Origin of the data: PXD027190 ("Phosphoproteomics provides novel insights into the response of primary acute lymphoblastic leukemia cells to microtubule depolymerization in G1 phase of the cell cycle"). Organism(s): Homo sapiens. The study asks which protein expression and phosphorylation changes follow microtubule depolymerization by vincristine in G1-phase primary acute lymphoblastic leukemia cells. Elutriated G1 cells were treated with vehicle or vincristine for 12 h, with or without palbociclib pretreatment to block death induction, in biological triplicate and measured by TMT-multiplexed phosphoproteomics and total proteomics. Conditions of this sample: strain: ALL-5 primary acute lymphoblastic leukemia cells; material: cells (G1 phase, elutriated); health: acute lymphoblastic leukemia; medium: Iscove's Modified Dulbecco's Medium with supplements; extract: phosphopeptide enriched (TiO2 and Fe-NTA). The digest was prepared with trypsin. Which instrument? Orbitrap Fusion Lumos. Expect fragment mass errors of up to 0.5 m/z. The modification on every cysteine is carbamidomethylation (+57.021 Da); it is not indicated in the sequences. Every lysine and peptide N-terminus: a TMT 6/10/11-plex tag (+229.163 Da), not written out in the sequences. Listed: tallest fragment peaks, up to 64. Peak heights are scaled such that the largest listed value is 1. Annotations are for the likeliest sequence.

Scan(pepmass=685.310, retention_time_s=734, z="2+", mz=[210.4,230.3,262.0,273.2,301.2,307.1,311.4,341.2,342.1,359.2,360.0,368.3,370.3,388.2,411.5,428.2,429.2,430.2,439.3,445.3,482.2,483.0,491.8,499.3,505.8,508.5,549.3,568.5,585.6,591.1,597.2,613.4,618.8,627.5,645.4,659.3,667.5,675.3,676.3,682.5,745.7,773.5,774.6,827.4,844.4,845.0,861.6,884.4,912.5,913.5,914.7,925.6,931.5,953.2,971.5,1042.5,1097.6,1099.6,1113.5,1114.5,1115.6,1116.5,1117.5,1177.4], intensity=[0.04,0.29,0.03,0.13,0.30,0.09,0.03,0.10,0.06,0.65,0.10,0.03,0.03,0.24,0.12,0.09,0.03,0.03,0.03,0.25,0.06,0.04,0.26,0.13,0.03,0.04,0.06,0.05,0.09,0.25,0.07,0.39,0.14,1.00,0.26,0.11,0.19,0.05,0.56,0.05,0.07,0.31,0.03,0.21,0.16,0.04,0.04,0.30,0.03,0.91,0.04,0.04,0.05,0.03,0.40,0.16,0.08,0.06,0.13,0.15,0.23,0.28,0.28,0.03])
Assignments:
* 262.0 = y2
* 359.2 = y3
* 597.2 = y5
* 925.6 = y8
* 491.8 = y9^2
* 301.2 = b1
* 388.2 = b2
* 445.3 = b3
* 613.4 = b5
* 773.5 = b6
* 844.4 = b7
* 341.2 = y3-18
* 428.2 = y4-98
* 499.3 = y5-98
* 659.3 = y6-98
* 827.4 = y8-98
* 884.4 = y9-98
* 971.5 = y10-98
* 370.3 = b2-18
* 913.5 = b8-98
* 1097.6 = b10-98
* 1177.4 = b10-18
* 273.2 = a1
* 676.3 = p-18^2
* 360.0 = y3 iso1
* 429.2 = y4-98 iso1
* 774.6 = b6 iso1
Top candidate: ASGPACAS(+79.97)PSR 0.80 or ASGPACASPS(+79.97)R 0.20
These differ only in where the modification sits.
Organism: Homo sapiens | Neutral mass: 1368.605 Da